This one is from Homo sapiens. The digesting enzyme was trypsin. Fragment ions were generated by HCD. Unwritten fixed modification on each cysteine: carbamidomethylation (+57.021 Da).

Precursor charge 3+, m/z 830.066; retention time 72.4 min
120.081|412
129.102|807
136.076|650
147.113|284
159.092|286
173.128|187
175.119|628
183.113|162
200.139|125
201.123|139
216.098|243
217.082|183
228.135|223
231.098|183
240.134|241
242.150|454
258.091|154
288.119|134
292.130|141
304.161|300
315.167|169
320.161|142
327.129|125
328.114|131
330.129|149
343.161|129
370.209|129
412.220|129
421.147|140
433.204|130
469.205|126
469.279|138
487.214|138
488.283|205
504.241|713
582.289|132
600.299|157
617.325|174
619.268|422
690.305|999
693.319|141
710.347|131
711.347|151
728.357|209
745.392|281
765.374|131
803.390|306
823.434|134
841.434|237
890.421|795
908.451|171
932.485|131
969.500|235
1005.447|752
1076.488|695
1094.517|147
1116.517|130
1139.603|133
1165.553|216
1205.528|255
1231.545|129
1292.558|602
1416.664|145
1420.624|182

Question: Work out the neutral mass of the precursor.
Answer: 2487.176 Da. Working: subtract the proton mass 1.00728 from the m/z, then multiply by 3.

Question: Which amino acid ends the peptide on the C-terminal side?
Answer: R, arginine.

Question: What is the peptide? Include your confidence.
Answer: EKNDLQLQVQSEADSLADAEER
Match confidence: secure, 99%
Lower-ranked matches: none

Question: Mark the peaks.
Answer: y1 175.119, y2 304.161, y3 433.204, y4 504.241, y5 619.268, y6 690.305, y7 803.390, y8 890.421, y9 1005.447, y10 1076.488, y11 1205.528, y12 1292.558, y13 1420.624, b4 487.214, b5 600.299, b6 728.357, b7 841.434, b8 969.500, b2-H2O 240.134, b4-H2O 469.205, b5-H2O 582.289, b6-H2O 710.347, b7-H2O 823.434, b7-H2O++ 412.220, SL-CO internal 173.128, SL-H2O internal 183.113, QV-CO internal 200.139, SL internal 201.123, QS internal 216.098, SE internal 217.082, QV internal 228.135, LQ internal 242.150, SEA internal 288.119, VQS internal 315.167, AEE internal 330.129, NDL internal 343.161, QLQ internal 370.209, QLQV internal 469.279

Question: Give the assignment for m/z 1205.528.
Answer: That's y11 at m/z 1205.528, in other words the last 11 residues (EADSLADAEER), charge 1+.

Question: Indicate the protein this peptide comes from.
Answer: Myosin-8 (MYH8, P13535), residues 886 to 907.

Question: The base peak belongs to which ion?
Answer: What appears at m/z 690.305 is y6, namely the last 6 residues (ADAEER), charge 1+.